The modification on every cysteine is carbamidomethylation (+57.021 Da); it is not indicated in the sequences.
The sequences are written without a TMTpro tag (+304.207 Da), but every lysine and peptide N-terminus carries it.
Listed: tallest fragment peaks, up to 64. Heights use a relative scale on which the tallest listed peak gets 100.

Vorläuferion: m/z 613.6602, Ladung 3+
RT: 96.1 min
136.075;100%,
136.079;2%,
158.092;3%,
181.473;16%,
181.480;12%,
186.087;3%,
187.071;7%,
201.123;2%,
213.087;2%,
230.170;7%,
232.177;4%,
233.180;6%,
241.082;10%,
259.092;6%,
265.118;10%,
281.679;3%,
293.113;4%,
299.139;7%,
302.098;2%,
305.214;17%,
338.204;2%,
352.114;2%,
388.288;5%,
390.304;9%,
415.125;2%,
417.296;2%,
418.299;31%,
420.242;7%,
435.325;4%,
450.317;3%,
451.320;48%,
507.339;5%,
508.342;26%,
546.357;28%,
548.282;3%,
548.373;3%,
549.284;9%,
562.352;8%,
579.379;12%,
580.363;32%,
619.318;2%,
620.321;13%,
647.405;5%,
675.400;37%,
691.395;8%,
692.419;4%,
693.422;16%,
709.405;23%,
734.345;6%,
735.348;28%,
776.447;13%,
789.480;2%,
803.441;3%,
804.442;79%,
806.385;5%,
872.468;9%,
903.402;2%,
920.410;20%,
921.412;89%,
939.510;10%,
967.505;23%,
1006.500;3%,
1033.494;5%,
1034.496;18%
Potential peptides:
1. LQEEYYEEK, very strong, 99%
Modifications: only the fixed ones
Formula: C71[13C]14H129N13[15N]4O27
Theoretical neutral mass: 1837.9595 Da
Explained intensity: 58%
Backbone bonds with an ion: 8 of 8
Observed mass: 1837.959 Da
Annotation: 136.075 = immonium Y; 241.082 = int. EE-H2O; 259.092 = int. EE; 265.118 = int. EY-CO; 281.679 = y2-H2O++; 293.113 = int. EY; 305.214 = tag ion; 390.304 = a1; 418.299 = b1; 451.320 = y1; 546.357 = b2; 562.352 = y2-H2O; 580.363 = y2; 647.405 = a3; 675.400 = b3; 691.395 = y3-H2O; 709.405 = y3; 776.447 = a4; 804.442 = b4; 872.468 = y4; 939.510 = a5; 967.505 = b5
Likely interfering peptide: DEADADLINAGK [z=3] - 508.342 = y2; 549.284 = b2; 579.379 = y3; 620.321 = b3; 693.422 = y4; 735.348 = b4; 806.385 = b5; 921.412 = b6; 1034.496 = b7

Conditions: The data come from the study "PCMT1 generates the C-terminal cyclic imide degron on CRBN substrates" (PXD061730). Organisms in this study: Homo sapiens and Mus musculus. Sample details: run type: fraction series; material: hippocampus; tmt channels: wild type and Crbn knockout mice (4 each); fraction: 10. Digestion protease: trypsin. Spectra were acquired by HCD fragmentation; the instrument was Orbitrap Eclipse.